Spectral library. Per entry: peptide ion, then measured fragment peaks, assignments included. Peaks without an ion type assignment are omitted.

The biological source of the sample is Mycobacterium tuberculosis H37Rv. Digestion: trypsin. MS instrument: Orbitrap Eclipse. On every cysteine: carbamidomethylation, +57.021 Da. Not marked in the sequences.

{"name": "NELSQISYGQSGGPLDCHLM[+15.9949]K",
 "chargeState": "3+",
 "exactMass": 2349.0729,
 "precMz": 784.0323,
 "ms2": [[129.10,0.15,"y1-18"],[130.09,0.10,"y1-17"],[136.08,0.26,"immonium Y"],[147.11,0.08,"y1"],[186.09,0.11,"int(GQ)"],[201.12,0.11,"int(LS)"],[216.10,1.00,"a2"],[226.08,0.34,"b2-18"],[227.06,0.09,"b2-17"],[243.13,0.09,"int(EL)"],[244.09,0.88,"b2"],[294.15,0.24,"y2"],[329.18,0.25,"a3"],[339.17,0.16,"b3-18"],[340.15,0.17,"b3-17"],[349.15,0.11,"int(YGQ)"],[357.18,0.73,"b3"],[407.23,0.14,"y3"],[426.20,0.19,"b4-18"],[572.27,0.13,"b5"],[704.33,0.29,"y5"],[755.35,0.16,"b7-17"],[819.35,0.26,"y6"],[833.38,0.20,"y15^2+"],[997.46,0.25,"y18^2+"],[1022.51,0.22,"y9-64"],[1029.49,0.19,"y8"],[1079.53,0.28,"y10-64"],[1086.51,0.20,"y9"],[1143.53,0.40,"y10"],[1166.57,0.28,"y11-64"],[1230.56,0.40,"y11"],[1351.65,0.23,"y13-64"]]}
Confidence in the match: 0.99